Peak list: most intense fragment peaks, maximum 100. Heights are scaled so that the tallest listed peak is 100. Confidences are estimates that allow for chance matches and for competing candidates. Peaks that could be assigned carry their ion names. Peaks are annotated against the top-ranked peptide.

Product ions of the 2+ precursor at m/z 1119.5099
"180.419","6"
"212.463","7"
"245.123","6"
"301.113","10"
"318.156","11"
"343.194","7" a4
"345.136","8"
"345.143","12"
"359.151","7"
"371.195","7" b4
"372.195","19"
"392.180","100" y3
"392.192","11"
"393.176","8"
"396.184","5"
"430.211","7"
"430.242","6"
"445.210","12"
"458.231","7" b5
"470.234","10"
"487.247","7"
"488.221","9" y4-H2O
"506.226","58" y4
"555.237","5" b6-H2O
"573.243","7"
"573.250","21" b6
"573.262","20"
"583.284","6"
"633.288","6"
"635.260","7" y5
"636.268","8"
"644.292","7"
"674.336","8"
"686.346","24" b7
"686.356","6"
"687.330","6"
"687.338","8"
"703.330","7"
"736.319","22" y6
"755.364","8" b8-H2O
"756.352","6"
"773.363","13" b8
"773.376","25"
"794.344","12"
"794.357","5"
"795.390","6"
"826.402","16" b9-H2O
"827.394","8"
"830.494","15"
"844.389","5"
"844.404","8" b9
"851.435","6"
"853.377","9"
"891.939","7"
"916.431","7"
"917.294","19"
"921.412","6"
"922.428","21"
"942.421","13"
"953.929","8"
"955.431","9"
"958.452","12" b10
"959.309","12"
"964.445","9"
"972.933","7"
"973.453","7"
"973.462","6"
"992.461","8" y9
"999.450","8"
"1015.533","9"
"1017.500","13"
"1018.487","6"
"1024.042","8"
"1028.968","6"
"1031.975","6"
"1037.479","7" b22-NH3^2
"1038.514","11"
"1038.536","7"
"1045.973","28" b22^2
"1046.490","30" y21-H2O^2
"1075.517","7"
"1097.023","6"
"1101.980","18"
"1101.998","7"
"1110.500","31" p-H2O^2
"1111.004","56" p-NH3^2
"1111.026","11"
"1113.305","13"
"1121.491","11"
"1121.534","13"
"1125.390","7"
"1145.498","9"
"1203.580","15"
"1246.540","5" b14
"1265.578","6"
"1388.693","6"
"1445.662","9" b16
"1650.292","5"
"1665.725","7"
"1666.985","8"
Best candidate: AGEISDLSANSGGSAKGTENPFE (99%)
Mods: none; Elemental formula: C92H144N26O39; Monoisotopic mass: 2237.0084 Da; Cleavages seen: 14 of 22; Protein: Sodium/potassium-transporting ATPase subunit gamma (Fxyd2, Q04646); Protein positions: 2-24; Taxon: Mus musculus; Order not fixed by the main ion series: A1-I4, S11-S14, A15-K16, P21-F22

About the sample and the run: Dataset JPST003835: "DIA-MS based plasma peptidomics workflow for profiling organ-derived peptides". The sample under study is from Mus musculus. Conditions of this sample: material: kidney; extract: endogenous peptide extract. The peptides were measured without protease digestion. Instrument: timsTOF HT.